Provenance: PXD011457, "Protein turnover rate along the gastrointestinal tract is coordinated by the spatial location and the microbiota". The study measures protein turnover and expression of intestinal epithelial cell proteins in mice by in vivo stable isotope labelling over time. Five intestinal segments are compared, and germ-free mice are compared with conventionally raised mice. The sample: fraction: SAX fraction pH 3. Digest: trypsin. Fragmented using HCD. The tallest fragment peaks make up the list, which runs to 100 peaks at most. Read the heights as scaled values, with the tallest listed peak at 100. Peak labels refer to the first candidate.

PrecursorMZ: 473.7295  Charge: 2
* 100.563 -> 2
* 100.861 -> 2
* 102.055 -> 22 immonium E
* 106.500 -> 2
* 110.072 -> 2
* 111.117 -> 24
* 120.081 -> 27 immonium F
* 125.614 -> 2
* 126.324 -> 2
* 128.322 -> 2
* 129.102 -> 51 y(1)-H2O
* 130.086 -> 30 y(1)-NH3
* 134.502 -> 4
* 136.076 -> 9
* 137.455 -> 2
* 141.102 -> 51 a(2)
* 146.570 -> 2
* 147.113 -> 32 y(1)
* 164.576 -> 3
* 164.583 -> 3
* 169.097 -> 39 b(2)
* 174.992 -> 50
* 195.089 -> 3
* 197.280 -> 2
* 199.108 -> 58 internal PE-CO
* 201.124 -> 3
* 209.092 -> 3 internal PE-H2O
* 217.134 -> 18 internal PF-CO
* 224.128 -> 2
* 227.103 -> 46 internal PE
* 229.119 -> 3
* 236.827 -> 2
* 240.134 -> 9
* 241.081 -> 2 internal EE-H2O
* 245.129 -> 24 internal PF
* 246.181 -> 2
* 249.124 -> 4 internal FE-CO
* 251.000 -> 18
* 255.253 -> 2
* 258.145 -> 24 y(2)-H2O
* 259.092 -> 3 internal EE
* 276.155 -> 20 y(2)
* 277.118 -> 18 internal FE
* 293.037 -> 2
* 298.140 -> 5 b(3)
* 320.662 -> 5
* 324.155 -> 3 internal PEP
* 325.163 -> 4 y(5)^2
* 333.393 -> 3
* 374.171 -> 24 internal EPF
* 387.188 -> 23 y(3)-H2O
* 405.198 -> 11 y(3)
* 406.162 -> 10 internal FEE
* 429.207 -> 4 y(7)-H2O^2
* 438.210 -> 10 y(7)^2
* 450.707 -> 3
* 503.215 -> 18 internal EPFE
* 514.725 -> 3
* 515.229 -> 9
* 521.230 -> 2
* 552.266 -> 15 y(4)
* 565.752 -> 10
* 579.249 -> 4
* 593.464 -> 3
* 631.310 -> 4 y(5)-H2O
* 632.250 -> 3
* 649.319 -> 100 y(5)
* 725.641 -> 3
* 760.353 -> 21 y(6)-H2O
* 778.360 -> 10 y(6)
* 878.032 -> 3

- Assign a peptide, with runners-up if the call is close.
  APEPFEEK
How sure: 99%
Other candidates: none found